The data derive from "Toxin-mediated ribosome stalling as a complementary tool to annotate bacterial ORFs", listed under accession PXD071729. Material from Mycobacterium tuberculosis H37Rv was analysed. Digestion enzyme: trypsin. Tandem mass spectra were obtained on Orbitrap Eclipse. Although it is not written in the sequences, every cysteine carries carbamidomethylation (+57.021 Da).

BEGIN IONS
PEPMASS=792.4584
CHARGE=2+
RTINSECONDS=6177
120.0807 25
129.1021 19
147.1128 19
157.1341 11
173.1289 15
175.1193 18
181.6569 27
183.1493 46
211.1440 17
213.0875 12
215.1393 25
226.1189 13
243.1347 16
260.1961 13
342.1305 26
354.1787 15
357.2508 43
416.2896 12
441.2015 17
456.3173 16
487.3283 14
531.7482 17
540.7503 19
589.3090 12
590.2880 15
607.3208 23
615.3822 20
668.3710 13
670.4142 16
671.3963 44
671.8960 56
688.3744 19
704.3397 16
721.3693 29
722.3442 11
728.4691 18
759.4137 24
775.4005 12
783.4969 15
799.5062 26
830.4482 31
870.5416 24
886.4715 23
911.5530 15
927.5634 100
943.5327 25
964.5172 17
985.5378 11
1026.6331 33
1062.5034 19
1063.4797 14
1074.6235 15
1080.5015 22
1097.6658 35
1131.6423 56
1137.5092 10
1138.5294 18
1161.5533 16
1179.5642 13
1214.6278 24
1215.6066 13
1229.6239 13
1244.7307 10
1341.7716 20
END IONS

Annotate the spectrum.
* 147.11 = y1 +K
* 260.20 = y2 +L
* 357.25 = y3 +P
* 456.32 = y4 +V
* 670.41 = y6 +VD
* 783.50 = y7 +L
* 911.55 = y8 +Q
* 1074.62 = y9 +Y
* 1131.64 = y10 +G
* 1244.73 = y11 +L
* 1341.77 = y12 +P
* 671.40 = y12^2
* 243.13 = b2 +LE
* 129.10 = y1-H2O
* 215.14 = a2
* 671.90 = y12^2 M+1

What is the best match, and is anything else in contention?
LEPLGYQLVDVPLK
How sure: 99%

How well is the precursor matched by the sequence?
Calculated m/z: 792.4558; error: +3.3 ppm.

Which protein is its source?
Putative diacyglycerol O-acyltransferase Rv0221 (Rv0221, P9WKB7), residues 54 to 67.

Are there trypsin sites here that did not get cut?
Zero missed sites.